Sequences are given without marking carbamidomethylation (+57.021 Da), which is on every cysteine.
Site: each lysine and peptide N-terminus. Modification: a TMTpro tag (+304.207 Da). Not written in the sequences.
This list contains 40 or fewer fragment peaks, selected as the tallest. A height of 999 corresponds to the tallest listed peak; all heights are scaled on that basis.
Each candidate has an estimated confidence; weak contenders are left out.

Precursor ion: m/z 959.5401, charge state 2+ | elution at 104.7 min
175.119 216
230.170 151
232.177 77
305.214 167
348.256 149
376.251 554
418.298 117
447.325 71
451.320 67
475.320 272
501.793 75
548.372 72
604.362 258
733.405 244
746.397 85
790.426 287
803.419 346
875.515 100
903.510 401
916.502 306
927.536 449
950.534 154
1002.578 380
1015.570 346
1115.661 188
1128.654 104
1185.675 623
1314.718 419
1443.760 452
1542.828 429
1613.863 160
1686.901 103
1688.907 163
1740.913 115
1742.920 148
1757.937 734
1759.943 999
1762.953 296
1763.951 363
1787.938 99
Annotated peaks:
175.119	y1+ +R
746.397	y7+
803.419	y8+ +G
916.502	y9+ +L
1015.570	y10+ +V
1128.654	y11+ +I
1185.675	y12+ +G
1314.718	y13+ +E
1443.760	y14+ +E
1542.828	y15+ +V
376.251	b1+ +A
475.320	b2+ +V
604.362	b3+ +E
733.405	b4+ +E
790.426	b5+ +G
903.510	b6+ +I
1002.578	b7+ +V
1115.661	b8+ +L
348.256	a1+
447.325	a2+
875.515	a6+
950.534	precursor-H2O++
305.214	whole tag
Call: AVEEGIVLGGGCALLR [secure, 99%]
Chemical formula: C77[13C]7H145N21[15N]2O25S | Monoisotopic mass: 1917.0678 Da | Precursor error: -1.1 ppm | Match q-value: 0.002

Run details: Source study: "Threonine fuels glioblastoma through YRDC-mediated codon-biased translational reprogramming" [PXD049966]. Biological source: Homo sapiens. Conditions of this sample: strain: GSC456; material: glioblastoma stem cells; health: glioblastoma; fraction: 04. The digest was prepared with trypsin. Recorded with HCD fragmentation (instrument: Orbitrap Fusion Lumos).